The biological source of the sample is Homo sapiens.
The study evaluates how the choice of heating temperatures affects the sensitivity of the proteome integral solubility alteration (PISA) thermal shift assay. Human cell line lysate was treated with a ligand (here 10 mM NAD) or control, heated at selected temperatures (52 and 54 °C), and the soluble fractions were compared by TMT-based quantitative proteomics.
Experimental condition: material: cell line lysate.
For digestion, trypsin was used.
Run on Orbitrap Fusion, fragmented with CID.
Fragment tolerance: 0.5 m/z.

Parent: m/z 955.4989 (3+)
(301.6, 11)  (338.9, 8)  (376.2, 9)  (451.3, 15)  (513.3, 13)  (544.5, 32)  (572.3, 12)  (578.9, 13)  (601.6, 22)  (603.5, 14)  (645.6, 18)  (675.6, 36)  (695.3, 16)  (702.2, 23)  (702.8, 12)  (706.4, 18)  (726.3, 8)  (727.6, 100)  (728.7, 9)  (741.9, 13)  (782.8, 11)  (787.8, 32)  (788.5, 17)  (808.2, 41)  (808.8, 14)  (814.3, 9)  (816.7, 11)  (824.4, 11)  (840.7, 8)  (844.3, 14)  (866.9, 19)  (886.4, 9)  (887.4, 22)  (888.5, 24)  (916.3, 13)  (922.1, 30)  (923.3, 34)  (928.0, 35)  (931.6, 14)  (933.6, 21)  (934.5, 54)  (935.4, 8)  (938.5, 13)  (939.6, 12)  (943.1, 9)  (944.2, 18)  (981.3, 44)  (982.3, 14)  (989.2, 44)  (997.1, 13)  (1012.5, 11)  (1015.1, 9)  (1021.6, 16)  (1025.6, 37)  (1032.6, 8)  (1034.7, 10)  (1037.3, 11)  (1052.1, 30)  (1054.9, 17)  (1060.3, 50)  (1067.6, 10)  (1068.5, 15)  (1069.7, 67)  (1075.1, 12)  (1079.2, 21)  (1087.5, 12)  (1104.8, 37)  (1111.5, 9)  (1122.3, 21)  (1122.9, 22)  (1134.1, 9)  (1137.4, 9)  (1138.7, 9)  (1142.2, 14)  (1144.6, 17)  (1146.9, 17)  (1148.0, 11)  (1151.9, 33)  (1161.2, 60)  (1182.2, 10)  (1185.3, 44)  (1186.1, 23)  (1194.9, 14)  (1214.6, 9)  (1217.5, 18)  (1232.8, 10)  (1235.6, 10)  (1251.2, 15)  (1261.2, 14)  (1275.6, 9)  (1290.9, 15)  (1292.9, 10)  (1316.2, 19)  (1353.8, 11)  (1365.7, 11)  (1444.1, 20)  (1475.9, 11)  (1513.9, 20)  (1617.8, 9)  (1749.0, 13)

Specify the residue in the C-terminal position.
Lysine (K).

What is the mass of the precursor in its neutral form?
Result 2863.475 Da; calc: (m/z − 1.00728) × 3.

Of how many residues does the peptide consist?
Length: 21 residues.

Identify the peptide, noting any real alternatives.
[+229.1629]-AIVVDPVHGFM[+15.9949]YWTDWGTPAK[+229.1629] - very strong

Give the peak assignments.
376.2: y1; 513.3: b3; 544.5: y3; 645.6: y4; 706.4: b11^2; 727.6: y10^2 or b5; 787.8: b12^2; 824.4: b6; 888.5: y6; 923.3: b7; 931.6: b14^2; 989.2: b15^2; 1069.7: y16^2; 1104.8: y8; 1161.2: b18^2; 1290.9: y9